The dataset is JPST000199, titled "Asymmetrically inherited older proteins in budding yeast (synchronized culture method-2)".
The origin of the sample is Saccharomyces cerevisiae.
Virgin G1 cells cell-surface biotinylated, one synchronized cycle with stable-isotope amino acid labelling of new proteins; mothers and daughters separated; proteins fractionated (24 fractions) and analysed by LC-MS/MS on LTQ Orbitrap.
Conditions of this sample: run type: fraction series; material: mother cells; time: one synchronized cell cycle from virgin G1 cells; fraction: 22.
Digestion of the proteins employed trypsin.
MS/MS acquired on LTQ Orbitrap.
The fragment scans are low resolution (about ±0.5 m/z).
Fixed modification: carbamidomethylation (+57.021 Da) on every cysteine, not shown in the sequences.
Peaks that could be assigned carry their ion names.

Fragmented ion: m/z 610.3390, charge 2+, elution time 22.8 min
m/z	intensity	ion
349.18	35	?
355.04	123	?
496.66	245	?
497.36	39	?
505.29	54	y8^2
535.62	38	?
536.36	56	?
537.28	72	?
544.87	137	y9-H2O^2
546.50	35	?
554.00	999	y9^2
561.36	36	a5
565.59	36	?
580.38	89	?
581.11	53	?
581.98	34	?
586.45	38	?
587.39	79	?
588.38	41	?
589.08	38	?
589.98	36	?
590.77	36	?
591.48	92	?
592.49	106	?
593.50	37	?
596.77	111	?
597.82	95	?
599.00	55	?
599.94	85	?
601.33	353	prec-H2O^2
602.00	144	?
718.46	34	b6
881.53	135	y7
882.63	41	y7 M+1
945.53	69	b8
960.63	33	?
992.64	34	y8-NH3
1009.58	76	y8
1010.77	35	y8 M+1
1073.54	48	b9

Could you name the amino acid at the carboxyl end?
K, that is, lysine.

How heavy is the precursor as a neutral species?
The m/z less the proton mass (1.00728), all multiplied by 2, is 1218.663 Da.

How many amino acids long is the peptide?
10 residues long.

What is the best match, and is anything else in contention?
IPQSYENLKK [very high]